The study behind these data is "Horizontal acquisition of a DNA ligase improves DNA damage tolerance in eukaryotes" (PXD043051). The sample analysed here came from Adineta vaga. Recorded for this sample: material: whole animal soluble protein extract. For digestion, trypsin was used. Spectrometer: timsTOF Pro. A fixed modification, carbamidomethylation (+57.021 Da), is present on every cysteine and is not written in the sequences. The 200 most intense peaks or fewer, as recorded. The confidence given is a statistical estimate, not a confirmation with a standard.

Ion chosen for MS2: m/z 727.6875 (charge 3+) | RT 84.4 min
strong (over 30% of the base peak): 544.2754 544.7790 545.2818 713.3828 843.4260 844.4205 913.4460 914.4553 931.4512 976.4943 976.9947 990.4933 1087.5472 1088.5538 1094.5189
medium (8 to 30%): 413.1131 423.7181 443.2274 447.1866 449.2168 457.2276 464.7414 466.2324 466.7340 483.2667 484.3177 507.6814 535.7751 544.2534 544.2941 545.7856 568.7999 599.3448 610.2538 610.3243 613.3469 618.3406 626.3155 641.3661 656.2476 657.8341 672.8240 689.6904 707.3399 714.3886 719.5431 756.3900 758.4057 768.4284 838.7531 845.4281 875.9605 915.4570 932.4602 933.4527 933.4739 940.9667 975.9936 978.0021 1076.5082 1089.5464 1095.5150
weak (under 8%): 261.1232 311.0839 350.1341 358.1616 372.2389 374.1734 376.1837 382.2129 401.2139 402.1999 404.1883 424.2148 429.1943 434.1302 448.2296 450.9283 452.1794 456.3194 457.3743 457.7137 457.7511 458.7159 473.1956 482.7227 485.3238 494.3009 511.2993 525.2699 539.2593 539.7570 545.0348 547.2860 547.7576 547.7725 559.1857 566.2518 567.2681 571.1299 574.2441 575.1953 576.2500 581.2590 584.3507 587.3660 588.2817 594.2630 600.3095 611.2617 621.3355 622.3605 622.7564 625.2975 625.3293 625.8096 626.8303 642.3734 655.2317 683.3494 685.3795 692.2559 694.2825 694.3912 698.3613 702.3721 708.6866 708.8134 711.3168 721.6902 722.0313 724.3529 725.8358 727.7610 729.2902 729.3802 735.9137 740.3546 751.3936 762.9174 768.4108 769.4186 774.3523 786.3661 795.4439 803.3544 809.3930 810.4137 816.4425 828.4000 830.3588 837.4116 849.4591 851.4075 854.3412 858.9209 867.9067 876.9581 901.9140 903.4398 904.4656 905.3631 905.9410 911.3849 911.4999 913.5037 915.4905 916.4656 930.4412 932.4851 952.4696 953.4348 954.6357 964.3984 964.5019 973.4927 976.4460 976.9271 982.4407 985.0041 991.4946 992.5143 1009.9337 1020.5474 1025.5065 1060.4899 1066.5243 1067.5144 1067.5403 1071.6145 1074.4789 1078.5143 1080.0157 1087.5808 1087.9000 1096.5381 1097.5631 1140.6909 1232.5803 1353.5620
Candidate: KLEIDNMSYPFSDFLYAK
Conf.: 99%
Modified residues: none; Matched intensity: 50%; Bond coverage: 11 of 17; Order not fixed by the main ion series: K1-I4, L15-K18
Fragment ions: 261.1232 internal YP, 350.1341 internal FSD, 358.1616 internal EID, 376.1837 internal DFL, 447.1866 internal PFSD, 456.3194 a4+, 457.2276 b8-H2O++, 457.7137 b8-NH3++, 466.2324 b8++, 466.7340 b8++ 13C, 484.3177 b4+, 485.3238 b4+ 13C, 494.3009 y4+, 544.2754 y9++, 544.7790 y9++ 13C, 545.2818 y9++ 13C2, 545.7856 y9++ 13C3, 547.7576 b9++, 599.3448 b5+, 625.8096 y10++, 641.3661 y5+, 642.3734 y5+ 13C, 707.3399 internal PFSDFL, 713.3828 b6+, 714.3886 b6+ 13C, 721.6902 precursor-H2O+++, 722.0313 precursor-H2O+++ 13C, 725.8358 y12-H2O++, 756.3900 y6+, 843.4260 y7+, 844.4205 b7+, 845.4281 b7+ 13C, 913.4460 b8-H2O+, 914.4553 b8-H2O+ 13C, 915.4570 b8-H2O+ 13C2, 916.4656 b8-H2O+ 13C3, 931.4512 b8+, 932.4602 b8+ 13C, 990.4933 y8+, 991.4946 y8+ 13C, 1066.5243 a9+, 1076.5082 b9-H2O+, 1087.5472 y9+, 1088.5538 y9+ 13C, 1094.5189 b9+, 1095.5150 b9+ 13C